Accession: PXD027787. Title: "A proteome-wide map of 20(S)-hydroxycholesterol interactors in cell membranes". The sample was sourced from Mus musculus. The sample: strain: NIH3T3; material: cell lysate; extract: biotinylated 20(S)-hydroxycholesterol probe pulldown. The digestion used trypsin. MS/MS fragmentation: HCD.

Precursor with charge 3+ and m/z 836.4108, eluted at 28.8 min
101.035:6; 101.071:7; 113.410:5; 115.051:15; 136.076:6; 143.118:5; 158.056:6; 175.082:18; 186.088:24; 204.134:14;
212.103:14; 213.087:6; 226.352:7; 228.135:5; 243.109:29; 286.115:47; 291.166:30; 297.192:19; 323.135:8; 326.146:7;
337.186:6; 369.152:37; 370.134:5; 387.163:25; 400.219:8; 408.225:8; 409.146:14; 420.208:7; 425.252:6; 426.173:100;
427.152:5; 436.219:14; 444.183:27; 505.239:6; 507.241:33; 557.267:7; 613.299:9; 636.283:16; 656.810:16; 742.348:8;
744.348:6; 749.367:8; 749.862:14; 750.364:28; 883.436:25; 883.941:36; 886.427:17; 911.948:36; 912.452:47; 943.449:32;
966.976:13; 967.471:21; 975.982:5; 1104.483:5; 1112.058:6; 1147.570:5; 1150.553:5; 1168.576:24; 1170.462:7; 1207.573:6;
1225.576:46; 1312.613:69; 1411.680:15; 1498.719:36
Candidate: [Carbamyl]-GGQTGLQGPGLSVSGPQGHLESESGK
Confidence: probable
Modifications: carbamylation on the N-terminus | Chemical formula: C103H167N33O40 | Calculated mass: 2506.2048 Da | Error: +2.3 ppm | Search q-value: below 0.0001 | Protein: AHNAK nucleoprotein (Ahnak, E9Q616) | Location: 5403-5428 | Species: Mus musculus | Precursor neutral mass: 2506.211 Da | Residues whose order the peaks leave open: P9-L11, G15-Q17, G25-K26
Ion assignments:
* 204.134 = y(2)
* 291.166 = y(3)
* 420.208 = y(4)
* 507.241 = y(5)
* 636.283 = y(6)
* 749.367 = y(7)
* 886.427 = y(8)
* 943.449 = y(9)
* 1225.576 = y(12)
* 613.299 = y(12)^2+
* 1312.613 = y(13)
* 656.810 = y(13)^2+
* 1411.680 = y(14)
* 1498.719 = y(15)
* 749.862 = y(15)^2+
* 883.436 = y(18)^2+
* 911.948 = y(19)^2+
* 975.982 = y(20)^2+
* 101.035 = b(1)
* 158.056 = b(2)
* 286.115 = b(3)
* 387.163 = b(4)
* 444.183 = b(5)
* 557.267 = b(6)
* 742.348 = b(8)
* 1150.553 = y(11)-H2O
* 1207.573 = y(12)-H2O
* 966.976 = y(20)-H2O^2+
* 967.471 = y(20)-NH3^2+
* 369.152 = b(4)-H2O
* 370.134 = b(4)-NH3
* 426.173 = b(5)-H2O
* 186.088 = int. GQ
* 212.103 = int. GPG
* 400.219 = int. QTGL
* 101.071 = Q immonium
* 883.941 = y(18)^2+ isotope
* 912.452 = y(19)^2+ isotope